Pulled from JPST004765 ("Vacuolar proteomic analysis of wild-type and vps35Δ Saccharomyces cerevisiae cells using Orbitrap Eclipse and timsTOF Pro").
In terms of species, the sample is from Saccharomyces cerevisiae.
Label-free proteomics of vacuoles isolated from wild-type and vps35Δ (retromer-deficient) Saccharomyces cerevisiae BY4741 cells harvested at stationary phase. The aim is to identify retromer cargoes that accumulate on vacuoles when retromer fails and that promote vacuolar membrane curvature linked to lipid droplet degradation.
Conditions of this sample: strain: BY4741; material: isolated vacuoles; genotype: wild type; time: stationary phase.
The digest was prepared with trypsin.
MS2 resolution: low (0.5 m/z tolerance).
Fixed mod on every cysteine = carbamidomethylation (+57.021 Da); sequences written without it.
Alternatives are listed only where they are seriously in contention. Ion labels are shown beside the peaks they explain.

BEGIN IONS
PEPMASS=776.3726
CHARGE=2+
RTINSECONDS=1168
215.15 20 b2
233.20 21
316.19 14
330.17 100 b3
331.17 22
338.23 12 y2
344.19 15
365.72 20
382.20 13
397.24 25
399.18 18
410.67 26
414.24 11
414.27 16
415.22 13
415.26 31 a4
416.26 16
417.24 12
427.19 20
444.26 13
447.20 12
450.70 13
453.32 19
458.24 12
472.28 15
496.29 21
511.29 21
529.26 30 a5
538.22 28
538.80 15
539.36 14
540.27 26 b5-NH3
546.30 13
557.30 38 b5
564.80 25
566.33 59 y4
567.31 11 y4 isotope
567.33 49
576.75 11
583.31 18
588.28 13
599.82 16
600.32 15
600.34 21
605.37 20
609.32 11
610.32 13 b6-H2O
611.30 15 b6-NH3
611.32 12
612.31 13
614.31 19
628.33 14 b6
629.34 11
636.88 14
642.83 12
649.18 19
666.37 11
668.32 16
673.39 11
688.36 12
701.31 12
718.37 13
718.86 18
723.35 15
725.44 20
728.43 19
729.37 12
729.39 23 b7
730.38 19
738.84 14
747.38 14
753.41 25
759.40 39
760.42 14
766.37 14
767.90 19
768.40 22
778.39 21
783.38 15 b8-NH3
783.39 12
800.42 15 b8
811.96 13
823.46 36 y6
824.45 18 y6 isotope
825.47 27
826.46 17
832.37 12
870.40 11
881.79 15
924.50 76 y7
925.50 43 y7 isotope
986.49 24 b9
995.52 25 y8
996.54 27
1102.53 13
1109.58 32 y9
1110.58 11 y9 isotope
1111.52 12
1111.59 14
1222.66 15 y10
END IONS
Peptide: VDDLNATAWDLYR (confidence 99%)
PTMs: none
Monoisotopic mass: 1550.7365 Da
Bonds covered: 9 of 12
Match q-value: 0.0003
From protein: Aminopeptidase Y (APE3, P37302)
Protein positions: 81-93
Protein's organism: Saccharomyces cerevisiae
Precursor neutral mass: 1550.731 Da